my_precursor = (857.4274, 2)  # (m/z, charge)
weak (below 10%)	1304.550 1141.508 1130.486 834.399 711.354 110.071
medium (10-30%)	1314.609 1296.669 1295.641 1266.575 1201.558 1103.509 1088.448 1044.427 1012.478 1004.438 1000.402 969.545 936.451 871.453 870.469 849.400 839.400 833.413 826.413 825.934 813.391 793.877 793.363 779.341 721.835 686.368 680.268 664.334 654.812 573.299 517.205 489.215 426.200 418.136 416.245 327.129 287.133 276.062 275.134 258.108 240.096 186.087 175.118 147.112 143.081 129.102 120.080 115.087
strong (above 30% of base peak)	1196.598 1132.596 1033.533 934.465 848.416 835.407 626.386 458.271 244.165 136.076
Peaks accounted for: {"y1-H2O+": 129.102, "imm Y": 136.076, "y1+": 147.112, "b2+": 186.087, "y2+": 244.165, "b3+": 287.133, "y4+": 416.245, "y6+": 626.386, "prec-H2O++": 848.416, "b10+": 1088.448, "y10+": 1130.486, "y11+": 1201.558, "y12+": 1314.609}
Suggested sequence: GQTLIAYSTDPITAPK with a potassium ion in place of a proton (+37.956 Da); the site is not settled (fairly confident, 90%)

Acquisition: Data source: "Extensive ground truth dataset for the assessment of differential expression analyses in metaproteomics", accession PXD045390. The proteins were cleaved with trypsin. Spectra from Orbitrap Exploris 480, fragmentation method HCD.